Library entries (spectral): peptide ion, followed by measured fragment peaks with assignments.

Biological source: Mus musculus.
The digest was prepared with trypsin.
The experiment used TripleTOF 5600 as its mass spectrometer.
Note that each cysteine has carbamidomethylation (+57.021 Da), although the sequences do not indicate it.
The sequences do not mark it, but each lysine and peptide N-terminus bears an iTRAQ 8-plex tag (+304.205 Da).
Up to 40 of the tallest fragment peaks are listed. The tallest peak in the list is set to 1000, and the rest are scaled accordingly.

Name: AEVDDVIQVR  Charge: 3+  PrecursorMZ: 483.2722
142.100 (73)
143.109 (148)
145.102 (165)
158.093 (251) = y1-NH3
160.089 (264)
162.097 (137)
163.112 (106)
174.130 (135)
175.120 (433) = y1
183.114 (174)
185.056 (92)
187.107 (84) = internal VD-CO
201.183 (198)
215.103 (114) = internal VD
219.193 (106)
242.151 (160) = internal IQ
257.162 (155) = y2-NH3
274.186 (168) = y2
304.228 (163)
305.211 (165)
305.213 (155) = tag ion
330.133 (171)
367.208 (119)
368.195 (82)
376.250 (816) = b1
385.219 (134) = y3-NH3
402.248 (384) = y3
477.293 (236) = a2
477.314 (89)
505.289 (1000) = b2
515.331 (956) = y4
515.348 (203)
604.361 (142) = b3
614.399 (396) = y5
729.420 (335) = y6
729.440 (99)
816.417 (81) = b5-H2O
834.408 (460) = b5
834.436 (124)
844.452 (264) = y7
How sure: 0.99

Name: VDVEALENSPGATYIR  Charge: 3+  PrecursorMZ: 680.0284
102.056 (150)
110.073 (173)
136.077 (238) = imm Y
143.101 (186)
145.106 (264)
147.109 (202)
155.081 (126) = internal PG
160.088 (315)
162.095 (124)
171.058 (190)
175.120 (411) = y1
201.123 (123)
201.184 (289)
203.181 (136)
219.194 (194)
226.123 (155)
255.087 (143)
305.207 (144)
404.277 (442) = b1
418.294 (151)
436.249 (242)
451.320 (163)
475.313 (155)
519.304 (949) = b2
552.312 (140) = y4
618.367 (504) = b3
618.386 (198)
621.333 (157)
623.347 (129) = y5
637.375 (131)
747.412 (714) = b4
777.424 (878) = y7
818.451 (1000) = b5
931.529 (155) = b6
951.417 (179)
978.481 (275)
978.511 (167) = y9
1070.590 (259)
1090.502 (125) = y10-NH3
1107.543 (164) = y10
How sure: 0.99